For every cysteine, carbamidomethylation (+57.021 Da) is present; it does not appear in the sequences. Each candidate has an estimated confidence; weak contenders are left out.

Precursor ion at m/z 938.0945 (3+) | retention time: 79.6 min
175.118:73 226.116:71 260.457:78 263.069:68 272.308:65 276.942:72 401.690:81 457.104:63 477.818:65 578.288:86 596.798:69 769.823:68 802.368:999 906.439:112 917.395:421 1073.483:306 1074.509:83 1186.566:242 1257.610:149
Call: TPHEIQEANSVDM[Oxidation]SALK[Formyl]DPQTDADR (tentative, 40%); or something else (tentative, 60%)
Marked peaks: 175.118 = y1 | 802.368 = y7 | 401.690 = y7^2+ | 917.395 = y8 | 1073.483 = y9 | 1186.566 = y10 | 1257.610 = y11 | 578.288 = b5 | 906.439 = b8 | 769.823 = b14-NH3^2+ | 263.069 = int DM[Oxidation]

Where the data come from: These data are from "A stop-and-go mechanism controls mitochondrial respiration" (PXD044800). This one is from Saccharomyces cerevisiae. Sample details: material: mitochondria. Digestion of the proteins employed trypsin. MS/MS acquired on Orbitrap Exploris 480.